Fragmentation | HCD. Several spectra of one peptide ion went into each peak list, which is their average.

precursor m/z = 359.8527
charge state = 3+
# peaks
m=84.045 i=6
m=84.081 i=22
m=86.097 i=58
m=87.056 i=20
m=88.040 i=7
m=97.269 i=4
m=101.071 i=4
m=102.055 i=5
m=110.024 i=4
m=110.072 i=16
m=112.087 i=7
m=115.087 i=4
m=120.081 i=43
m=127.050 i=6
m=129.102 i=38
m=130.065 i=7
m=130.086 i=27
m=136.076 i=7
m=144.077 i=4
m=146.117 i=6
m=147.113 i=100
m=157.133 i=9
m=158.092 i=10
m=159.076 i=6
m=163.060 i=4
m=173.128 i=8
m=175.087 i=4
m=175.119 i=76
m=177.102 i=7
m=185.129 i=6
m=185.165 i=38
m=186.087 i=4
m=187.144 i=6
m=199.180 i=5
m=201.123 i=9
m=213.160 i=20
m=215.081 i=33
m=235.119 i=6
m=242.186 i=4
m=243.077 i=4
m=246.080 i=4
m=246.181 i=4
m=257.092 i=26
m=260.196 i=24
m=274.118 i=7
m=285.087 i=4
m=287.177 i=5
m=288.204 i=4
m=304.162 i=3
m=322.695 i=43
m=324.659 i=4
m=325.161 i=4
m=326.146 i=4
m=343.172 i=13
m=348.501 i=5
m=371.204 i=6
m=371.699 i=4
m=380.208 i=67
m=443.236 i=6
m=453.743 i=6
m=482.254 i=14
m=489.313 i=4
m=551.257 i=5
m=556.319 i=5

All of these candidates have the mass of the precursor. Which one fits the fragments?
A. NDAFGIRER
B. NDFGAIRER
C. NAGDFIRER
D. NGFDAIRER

D, namely NGFDAIRER. Matched b and y ion counts: 4 for A, 5 for B, 5 for C and 7 for D.

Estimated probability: 99%
Assignments: 84.045 -> immonium E-H2O; 86.097 -> immonium L/I; 87.056 -> a1; 88.040 -> immonium D; 102.055 -> immonium E; 112.087 -> immonium R-NH3; 120.081 -> immonium F; 144.077 -> a2; 157.133 -> internal AI-CO; 158.092 -> y1-NH3; 175.119 -> y1; 185.129 -> internal AI; 287.177 -> y4++; 304.162 -> y2; 322.695 -> y5++; 371.204 -> y6-H2O++; 371.699 -> y6-NH3++; 380.208 -> y6++; 443.236 -> y3-NH3; 453.743 -> y7++; 482.254 -> y8++; 556.319 -> y4-NH3